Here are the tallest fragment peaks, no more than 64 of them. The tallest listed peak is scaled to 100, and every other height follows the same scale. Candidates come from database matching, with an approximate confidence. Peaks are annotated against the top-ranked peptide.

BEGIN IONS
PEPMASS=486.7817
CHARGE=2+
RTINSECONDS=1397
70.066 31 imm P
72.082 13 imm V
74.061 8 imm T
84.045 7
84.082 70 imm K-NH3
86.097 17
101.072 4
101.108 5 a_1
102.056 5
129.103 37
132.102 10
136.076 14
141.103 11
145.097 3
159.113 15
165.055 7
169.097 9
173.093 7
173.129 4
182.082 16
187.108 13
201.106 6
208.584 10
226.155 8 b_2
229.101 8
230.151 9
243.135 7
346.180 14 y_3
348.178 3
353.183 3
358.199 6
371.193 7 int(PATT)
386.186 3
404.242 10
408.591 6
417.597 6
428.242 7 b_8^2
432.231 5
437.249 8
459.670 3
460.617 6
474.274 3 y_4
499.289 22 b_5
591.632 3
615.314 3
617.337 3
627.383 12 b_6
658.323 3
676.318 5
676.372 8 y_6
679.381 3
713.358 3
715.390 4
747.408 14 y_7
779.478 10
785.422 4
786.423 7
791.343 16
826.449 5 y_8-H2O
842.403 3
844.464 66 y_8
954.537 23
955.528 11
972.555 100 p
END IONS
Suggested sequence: KPATTKPMV
Confidence in the match: 99%
PTMs: none
Theoretical neutral mass: 971.5474 Da
Precursor mass error: +1.5 ppm
Bond coverage: 6 of 8
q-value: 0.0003
Protein: Collagen alpha-3(VI) chain (COL6A3, P12111)
Location: 2981-2989
Precursor neutral mass: 971.549 Da
Residues the ladder does not order: P7-M8

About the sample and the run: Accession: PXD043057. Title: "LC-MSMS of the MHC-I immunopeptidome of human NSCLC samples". Sample source (organism): Homo sapiens. Protease: none. Spectra were acquired on orbitrap.